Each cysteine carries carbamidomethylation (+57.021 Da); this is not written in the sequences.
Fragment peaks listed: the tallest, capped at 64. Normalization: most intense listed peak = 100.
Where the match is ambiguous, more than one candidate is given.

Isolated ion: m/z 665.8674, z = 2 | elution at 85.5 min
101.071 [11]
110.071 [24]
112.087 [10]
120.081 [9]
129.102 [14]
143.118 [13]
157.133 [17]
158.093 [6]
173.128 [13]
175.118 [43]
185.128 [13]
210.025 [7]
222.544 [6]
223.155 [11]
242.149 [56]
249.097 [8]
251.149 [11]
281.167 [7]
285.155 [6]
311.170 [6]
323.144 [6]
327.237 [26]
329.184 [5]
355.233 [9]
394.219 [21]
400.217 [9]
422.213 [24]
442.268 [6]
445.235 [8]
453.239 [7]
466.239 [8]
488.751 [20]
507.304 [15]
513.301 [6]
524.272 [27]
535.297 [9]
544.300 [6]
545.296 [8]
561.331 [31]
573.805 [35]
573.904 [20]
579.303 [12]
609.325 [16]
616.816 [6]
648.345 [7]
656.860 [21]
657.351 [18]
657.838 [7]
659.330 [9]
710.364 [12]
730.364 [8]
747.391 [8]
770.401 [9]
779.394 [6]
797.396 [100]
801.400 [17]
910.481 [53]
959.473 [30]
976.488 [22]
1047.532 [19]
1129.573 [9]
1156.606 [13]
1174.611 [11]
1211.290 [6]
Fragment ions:
y1: 175.118
y4: 561.331
y6: 747.391
y8^2: 445.235
y9: 976.488
y9^2: 488.751
y10^2: 545.296
y11^2: 573.805
y12^2: 609.325
b2: 185.128
b3: 242.149
b4: 355.233
b5: 442.268
b6: 513.301
b9: 770.401
b12: 1156.606
y1-NH3: 158.093
y4-NH3: 544.300
y5-NH3: 659.330
y6-NH3: 730.364
y7-NH3: 801.400
y9-NH3: 959.473
y11-NH3: 1129.573
a2: 157.133
a4: 327.237
prec-H2O^2: 656.860
prec-NH3^2: 657.351
R-NH3 immonium: 112.087
Ranking:
1. LAGISAAADVMRR	99%
PTMs: none | Elemental formula: C55H99N19O17S | Monoisotopic mass: 1329.7187 Da | Precursor mass error: +1.2 ppm | Matched intensity: 47% | Bond coverage: 9 of 12 | Observed mass: 1329.720 Da
Further peaks fit a co-eluting peptide: VGQHISMIGFSR, 2+, precursor 666.35. Ions: b3 285.155, b4 422.213, y4 466.239, b5 535.297, y6 710.364, y7 797.396, y8 910.481, y9 1047.532

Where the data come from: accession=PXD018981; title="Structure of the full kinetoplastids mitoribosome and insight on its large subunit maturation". Species in the dataset: Leishmania tarentolae and Trypanosoma cruzi cruzi. The digesting enzyme was trypsin. MS/MS acquired on Q Exactive.